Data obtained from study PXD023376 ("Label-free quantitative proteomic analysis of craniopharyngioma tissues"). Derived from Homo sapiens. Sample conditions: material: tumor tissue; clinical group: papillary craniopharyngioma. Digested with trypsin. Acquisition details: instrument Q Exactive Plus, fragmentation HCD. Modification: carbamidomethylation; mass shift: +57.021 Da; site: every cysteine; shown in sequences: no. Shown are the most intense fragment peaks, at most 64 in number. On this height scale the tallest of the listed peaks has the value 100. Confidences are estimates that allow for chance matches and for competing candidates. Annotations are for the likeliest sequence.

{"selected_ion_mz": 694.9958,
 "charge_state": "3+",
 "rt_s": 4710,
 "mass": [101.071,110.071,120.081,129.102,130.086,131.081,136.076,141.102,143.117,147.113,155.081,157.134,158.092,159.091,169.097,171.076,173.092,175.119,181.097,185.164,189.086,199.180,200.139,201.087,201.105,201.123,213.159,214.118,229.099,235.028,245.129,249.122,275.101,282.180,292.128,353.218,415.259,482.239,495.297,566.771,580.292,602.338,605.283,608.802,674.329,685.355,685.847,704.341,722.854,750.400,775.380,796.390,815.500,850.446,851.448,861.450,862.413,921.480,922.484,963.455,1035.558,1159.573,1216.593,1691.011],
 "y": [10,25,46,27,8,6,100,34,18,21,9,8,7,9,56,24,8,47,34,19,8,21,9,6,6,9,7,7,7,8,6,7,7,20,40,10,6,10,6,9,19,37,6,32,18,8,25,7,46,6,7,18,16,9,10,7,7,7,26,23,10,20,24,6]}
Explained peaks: {"imm Q": 101.071, "imm H": 110.071, "imm F": 120.081, "imm Y": 136.076, "internal GP": 155.081, "y1-NH3": 158.092, "internal TS-H2O": 171.076, "internal AE-CO": 173.092, "y1": 175.119, "internal TS": 189.086, "internal AE": 201.087, "internal PM-CO": 201.105, "internal VT": 201.123, "internal PM": 229.099, "internal FP": 245.129, "b2-NH3": 275.101, "b2": 292.128, "y9++": 482.239, "y11++": 580.292, "y12++": 608.802, "y13++": 674.329, "y6": 704.341, "y14++": 722.854, "y7": 775.380, "y15++": 796.390, "y8": 862.413, "y9": 963.455, "y11": 1159.573, "y12": 1216.593}
What it could be:
1. YQAEFPMGPVTSAHAGTYR | confident
Modifications: none; Molecular formula: C93H135N25O28S; Calculated mass: 2081.9629 Da; Error: +1.3 ppm; Explained intensity: 53%; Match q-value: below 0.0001; Species: Homo sapiens